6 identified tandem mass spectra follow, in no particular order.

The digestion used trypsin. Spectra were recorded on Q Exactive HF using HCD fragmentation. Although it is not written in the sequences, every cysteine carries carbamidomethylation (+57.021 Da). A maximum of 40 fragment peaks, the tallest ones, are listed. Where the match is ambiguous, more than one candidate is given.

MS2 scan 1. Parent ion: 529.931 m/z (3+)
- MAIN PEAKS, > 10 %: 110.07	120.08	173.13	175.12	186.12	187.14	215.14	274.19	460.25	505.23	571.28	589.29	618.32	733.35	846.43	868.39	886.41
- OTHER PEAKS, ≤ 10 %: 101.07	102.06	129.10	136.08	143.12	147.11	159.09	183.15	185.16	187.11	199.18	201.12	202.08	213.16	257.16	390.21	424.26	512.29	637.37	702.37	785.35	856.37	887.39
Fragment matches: 175.12 -> y1 | 274.19 -> y2 | 460.25 -> y4 | 589.29 -> y5 | 702.37 -> y6 | 785.35 -> b7 | 886.41 -> b8 | 257.16 -> y2-NH3 | 571.28 -> y5-H2O | 868.39 -> b8-H2O | 102.06 -> immonium E | 110.07 -> immonium H | 120.08 -> immonium F
Interpretation: FNLHTGDTIEGEVR (confidence 0.90)
Likely also present: TLLDIDNTR, charge 2, m/z 530.79; its peaks: 215.14 -> b2 | 390.21 -> y3 | 505.23 -> y4 | 618.32 -> y5 | 733.35 -> y6 | 846.43 -> y7

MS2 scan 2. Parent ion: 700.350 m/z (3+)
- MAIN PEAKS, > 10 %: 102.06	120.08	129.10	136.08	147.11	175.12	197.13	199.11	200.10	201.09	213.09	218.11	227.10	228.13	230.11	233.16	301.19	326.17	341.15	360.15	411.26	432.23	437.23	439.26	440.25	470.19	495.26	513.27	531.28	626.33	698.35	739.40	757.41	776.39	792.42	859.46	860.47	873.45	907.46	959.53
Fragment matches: 147.11 -> y1 | 301.19 -> y3 | 432.23 -> y4 | 873.45 -> y9 | 437.23 -> y9++ | 757.41 -> b8 | 129.10 -> y1-H2O | 739.40 -> b8-H2O | 228.13 -> internal GLG | 341.15 -> internal PEN | 411.26 -> internal LSIP | 470.19 -> internal PENE | 102.06 -> immonium E
Interpretation: SGLGELSIPENEPGSSIMPGK (confidence 0.90)

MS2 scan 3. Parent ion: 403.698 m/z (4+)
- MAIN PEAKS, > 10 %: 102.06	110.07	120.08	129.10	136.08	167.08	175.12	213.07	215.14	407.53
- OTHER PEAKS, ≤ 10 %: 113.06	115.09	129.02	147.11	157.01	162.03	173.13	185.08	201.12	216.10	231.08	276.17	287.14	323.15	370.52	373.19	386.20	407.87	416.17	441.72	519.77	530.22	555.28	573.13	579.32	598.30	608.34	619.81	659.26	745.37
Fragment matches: 175.12 -> y1 | 276.17 -> y2 | 598.30 -> y5 | 745.37 -> y6 | 373.19 -> y6++ | 441.72 -> y7++ | 519.77 -> y9++ | 555.28 -> y10++ | 370.52 -> y10+++ | 619.81 -> y11++ | 102.06 -> a1 | 110.07 -> immonium H | 120.08 -> immonium F
Interpretation: EMLEAGVHFGHQTR (confidence 0.99)

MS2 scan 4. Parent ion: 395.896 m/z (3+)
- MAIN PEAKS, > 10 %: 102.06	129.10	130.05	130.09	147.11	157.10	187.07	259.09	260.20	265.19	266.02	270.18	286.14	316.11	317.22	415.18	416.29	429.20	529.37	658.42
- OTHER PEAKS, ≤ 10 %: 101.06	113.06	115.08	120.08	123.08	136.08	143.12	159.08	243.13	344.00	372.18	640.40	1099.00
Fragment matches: 147.11 -> y1 | 260.20 -> y2 | 317.22 -> y3 | 416.29 -> y4 | 529.37 -> y5 | 265.19 -> y5++ | 658.42 -> y6 | 157.10 -> b2 | 286.14 -> b3 | 415.18 -> b4 | 130.09 -> y1-NH3 | 640.40 -> y6-H2O | 129.10 -> a2 | 159.08 -> internal GE-CO | 187.07 -> internal GE | 243.13 -> internal EI | 259.09 -> internal EE | 270.18 -> internal IVG | 316.11 -> internal GEE | 429.20 -> internal GEEI | 102.06 -> immonium E
Interpretation: VGEEIEIVGIK (confidence 0.99)

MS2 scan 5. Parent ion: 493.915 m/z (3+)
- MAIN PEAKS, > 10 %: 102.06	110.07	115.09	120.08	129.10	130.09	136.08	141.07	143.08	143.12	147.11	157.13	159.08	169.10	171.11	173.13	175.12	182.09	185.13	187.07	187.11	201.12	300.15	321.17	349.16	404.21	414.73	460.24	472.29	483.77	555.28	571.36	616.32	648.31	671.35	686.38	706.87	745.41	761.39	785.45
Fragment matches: 147.11 -> y1 | 404.21 -> y4 | 555.28 -> y10++ | 648.31 -> y12++ | 185.13 -> b2 | 129.10 -> y1-H2O | 130.09 -> y1-NH3 | 157.13 -> a2 | 300.15 -> internal LGE | 102.06 -> immonium E | 136.08 -> immonium Y
Interpretation: ALGEYGDKLEAGEK (confidence 0.90)

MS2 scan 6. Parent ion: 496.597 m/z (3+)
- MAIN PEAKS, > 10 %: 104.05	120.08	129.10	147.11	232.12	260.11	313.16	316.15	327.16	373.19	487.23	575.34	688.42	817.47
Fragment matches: 147.11 -> y1 | 575.34 -> y5 | 688.42 -> y6 | 817.47 -> y7 | 260.11 -> b2 | 373.19 -> b3 | 487.23 -> b4 | 129.10 -> y1-H2O | 104.05 -> immonium M
Interpretation: MQLNPSEISDLIK (confidence 0.99)